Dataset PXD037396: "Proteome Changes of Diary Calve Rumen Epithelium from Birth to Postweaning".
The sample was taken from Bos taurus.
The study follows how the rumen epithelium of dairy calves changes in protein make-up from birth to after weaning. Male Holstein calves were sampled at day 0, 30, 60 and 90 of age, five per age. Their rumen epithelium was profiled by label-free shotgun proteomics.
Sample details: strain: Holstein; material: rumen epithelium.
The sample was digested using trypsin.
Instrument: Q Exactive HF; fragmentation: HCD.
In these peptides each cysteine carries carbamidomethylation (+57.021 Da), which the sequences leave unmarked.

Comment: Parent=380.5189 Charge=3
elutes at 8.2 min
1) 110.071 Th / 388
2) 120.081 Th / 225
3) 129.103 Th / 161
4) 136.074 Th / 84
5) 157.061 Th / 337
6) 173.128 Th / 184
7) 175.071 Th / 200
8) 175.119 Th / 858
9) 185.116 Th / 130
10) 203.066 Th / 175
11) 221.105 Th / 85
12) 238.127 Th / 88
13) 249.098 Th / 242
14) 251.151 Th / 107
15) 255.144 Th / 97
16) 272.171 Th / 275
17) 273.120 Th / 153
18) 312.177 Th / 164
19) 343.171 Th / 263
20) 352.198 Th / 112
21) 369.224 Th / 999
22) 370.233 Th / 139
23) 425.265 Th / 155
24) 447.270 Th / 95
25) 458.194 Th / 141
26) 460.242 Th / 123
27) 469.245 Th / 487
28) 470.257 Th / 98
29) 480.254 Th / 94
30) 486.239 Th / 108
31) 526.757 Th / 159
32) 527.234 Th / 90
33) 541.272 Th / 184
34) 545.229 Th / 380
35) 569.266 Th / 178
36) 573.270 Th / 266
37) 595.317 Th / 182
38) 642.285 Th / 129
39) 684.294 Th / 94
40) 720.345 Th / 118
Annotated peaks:
ion	m/z
y1 +R	175.119
y2 +P	272.171
y3 +P	369.224
y3++	185.116
y5 +PE	595.317
y8++ +ARD	469.245
y9++ +D	526.757
b2 +SD	203.066
b5 +ARD	545.229
b5++	273.120
b6 +P	642.285
y2-NH3	255.144
y3-NH3	352.198
y4-H2O	480.254
y8-H2O++	460.242
a2	175.071
int. DAR	343.171
Candidates:
1. SDARDPEPPR - secure
Mods: none
Theoretical neutral mass: 1138.5367 Da
Bond coverage: 7 of 9
Source protein: TMX4 protein (TMX4, A6H732)
Stretches of unproven order: A3-D5